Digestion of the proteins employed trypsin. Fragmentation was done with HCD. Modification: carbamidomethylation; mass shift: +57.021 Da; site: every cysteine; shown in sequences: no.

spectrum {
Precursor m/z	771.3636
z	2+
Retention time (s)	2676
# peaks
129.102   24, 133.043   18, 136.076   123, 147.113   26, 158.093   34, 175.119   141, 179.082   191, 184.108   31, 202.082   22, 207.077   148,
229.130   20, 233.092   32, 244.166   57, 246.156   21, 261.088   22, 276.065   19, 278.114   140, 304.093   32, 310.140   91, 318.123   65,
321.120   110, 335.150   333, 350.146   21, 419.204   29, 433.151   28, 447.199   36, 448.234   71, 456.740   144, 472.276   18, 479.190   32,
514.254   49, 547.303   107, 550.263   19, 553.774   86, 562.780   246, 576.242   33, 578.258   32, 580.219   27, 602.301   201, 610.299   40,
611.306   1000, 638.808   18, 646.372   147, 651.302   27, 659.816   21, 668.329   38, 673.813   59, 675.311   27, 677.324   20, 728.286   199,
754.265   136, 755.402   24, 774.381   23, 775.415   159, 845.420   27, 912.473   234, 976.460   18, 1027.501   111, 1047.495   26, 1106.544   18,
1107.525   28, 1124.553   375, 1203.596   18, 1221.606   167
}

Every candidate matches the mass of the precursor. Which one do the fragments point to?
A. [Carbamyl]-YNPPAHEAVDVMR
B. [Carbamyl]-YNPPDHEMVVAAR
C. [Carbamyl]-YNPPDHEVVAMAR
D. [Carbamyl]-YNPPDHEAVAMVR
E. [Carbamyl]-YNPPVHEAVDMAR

C, that is, [Carbamyl]-YNPPDHEVVAMAR. Matched b and y ions stand at 10 for A, 15 for B, 17 for C, 14 for D and 11 for E.

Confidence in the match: very high
Fragment matches: y11^2 611.306, y10 1124.553, y10^2 562.780, y8 912.473, y11-H2O^2 602.301, a1 179.082, y11 1221.606, y7 775.415, b1 207.077, y6 646.372, y8^2 456.740, y1 175.119, imm Y 136.076, y9 1027.501, b2 321.120, y5 547.303, internal-PPD 310.140, y10-H2O^2 553.774, y4 448.234, y9^2 514.254, y12^2 668.329, internal-PPDH 447.199, y1-NH3 158.093, internal-PPDHE 576.242, b2-NH3 304.093, internal-PDHE 479.190, internal-PDHEV 578.258, y10-NH3 1107.525, internal-PPDHEV 675.311, y12-NH3^2 659.816, internal-PDH 350.146, y2 246.156, internal-PDHEVV 677.324, y2-NH3 229.130, y10-H2O 1106.544, y11-H2O 1203.596